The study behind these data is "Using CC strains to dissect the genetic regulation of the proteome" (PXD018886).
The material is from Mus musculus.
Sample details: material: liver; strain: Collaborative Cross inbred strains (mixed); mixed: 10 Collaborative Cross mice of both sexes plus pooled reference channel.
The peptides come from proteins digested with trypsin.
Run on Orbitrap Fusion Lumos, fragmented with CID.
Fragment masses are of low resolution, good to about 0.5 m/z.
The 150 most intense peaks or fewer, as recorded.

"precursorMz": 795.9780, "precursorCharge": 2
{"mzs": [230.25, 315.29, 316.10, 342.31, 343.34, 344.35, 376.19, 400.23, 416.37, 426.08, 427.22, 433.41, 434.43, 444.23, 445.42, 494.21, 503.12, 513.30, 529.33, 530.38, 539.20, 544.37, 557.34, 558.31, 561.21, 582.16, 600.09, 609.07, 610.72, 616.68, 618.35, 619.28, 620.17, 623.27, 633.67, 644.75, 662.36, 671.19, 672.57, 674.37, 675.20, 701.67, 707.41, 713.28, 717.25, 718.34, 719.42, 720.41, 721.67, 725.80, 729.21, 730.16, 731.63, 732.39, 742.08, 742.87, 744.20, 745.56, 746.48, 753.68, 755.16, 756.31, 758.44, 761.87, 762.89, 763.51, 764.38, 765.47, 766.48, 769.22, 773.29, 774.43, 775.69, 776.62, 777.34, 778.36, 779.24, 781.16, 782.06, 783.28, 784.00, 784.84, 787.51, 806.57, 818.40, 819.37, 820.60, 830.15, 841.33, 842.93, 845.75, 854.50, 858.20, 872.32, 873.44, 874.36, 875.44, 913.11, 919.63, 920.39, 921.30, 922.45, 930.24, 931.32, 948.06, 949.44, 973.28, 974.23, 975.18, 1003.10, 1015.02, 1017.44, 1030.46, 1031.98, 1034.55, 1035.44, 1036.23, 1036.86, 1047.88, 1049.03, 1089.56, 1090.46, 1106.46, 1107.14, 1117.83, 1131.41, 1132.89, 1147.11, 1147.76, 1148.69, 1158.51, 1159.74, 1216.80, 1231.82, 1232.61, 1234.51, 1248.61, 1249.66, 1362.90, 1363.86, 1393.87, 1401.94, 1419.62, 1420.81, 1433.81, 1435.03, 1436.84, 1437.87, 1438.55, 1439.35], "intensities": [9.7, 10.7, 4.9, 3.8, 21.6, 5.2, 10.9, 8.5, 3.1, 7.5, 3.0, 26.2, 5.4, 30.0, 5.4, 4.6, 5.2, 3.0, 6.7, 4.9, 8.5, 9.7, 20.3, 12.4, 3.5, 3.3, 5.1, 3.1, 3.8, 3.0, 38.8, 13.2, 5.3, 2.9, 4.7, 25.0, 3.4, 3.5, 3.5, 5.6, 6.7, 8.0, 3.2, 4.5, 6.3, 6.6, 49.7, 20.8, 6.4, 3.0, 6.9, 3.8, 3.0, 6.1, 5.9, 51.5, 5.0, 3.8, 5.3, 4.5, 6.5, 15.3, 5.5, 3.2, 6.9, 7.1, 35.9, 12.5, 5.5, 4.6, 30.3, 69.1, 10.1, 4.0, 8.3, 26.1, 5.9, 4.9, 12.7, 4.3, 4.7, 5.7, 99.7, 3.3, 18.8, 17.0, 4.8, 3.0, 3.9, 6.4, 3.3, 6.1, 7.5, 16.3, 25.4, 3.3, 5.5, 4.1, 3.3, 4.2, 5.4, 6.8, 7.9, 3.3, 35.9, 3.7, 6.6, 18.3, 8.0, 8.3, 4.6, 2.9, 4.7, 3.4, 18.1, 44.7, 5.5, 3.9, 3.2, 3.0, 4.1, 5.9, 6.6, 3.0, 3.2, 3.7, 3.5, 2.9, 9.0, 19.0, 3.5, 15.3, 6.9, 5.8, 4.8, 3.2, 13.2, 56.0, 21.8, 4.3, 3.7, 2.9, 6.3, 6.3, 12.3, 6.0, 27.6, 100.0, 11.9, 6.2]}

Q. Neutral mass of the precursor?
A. By the relation M = (m/z − 1.00728) × 2, M is 1589.941 Da.

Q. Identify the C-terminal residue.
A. K (lysine).

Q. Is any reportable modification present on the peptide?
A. Yes, modified as follows: a TMT 6/10/11-plex tag on the N-terminus and a TMT 6/10/11-plex tag on K11.

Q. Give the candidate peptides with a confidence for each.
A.
  [+229.1629]-LTLSEVTGQGK[+229.1629]	99%

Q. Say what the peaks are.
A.
315.29 → a1
343.34 → b1
376.19 → y1
433.41 → y2
434.43 → y2 iso1
444.23 → b2
445.42 → b2 iso1
529.33 → a3
539.20 → b3-H2O
544.37 → y3-NH3
557.34 → b3
561.21 → y3
618.35 → y4
619.28 → y4 iso1
719.42 → y5
720.41 → y5 iso1
773.29 → b5
818.40 → y6
854.50 → b6-H2O
872.32 → b6
1030.46 → b8
1034.55 → y8
1147.76 → y9
1158.51 → b9
1248.61 → y10

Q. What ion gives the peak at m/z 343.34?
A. That's b1 at m/z 343.34, in other words the first residue (L), charge 1+.

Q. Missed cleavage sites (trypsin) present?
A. Missed cleavages: none.

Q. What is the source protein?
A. Retrovirus-related Env polyprotein from Fv-4 locus (Fv4, P11370), residues 383 to 393.